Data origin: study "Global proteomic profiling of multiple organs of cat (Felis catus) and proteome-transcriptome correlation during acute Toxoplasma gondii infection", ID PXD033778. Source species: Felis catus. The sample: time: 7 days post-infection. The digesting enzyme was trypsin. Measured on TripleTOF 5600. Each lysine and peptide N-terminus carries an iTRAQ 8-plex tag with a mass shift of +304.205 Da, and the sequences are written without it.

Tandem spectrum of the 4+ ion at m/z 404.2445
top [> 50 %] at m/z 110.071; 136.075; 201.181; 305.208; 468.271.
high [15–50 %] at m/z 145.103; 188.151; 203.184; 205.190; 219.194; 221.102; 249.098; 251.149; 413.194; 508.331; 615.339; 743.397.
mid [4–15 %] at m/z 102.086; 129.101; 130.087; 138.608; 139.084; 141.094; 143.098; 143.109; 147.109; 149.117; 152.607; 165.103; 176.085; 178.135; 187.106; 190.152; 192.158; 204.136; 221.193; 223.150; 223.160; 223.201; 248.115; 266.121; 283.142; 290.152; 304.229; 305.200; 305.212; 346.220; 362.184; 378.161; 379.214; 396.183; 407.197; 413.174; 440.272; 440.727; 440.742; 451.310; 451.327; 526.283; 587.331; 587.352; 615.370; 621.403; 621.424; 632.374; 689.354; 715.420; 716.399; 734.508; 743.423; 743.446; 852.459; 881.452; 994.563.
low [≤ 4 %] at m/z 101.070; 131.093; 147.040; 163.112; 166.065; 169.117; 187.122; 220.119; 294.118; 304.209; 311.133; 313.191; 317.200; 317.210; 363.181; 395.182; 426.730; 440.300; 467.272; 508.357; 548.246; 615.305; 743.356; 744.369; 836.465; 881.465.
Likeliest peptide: YFQHLLGK (confidence 99%)
Modified residues: only the fixed ones | Chemical formula: C63[13C]14H120N18[15N]2O17 | Calculated mass: 1612.9551 Da | Intensity explained: 40% | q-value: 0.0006 | Protein match: Hypoxia up-regulated protein 1 (HYOU1, A0ABI7ZPE1) | Position in protein: 99-106 | Organism: Felis catus | Observed mass: 1612.949 Da | Residues whose order the peaks leave open: none
Peak identities:
m/z 305.21: cleaved tag
m/z 110.07: imm H
m/z 136.08: imm Y
m/z 468.27: b1+
m/z 743.40: b3+
m/z 615.34: b2+
m/z 508.33: y2+
m/z 621.42: y3+
m/z 440.27: a1+
m/z 587.35: a2+
m/z 451.31: y1+
m/z 440.74: b4++
m/z 734.51: y4+
m/z 715.42: a3+
m/z 101.07: imm Q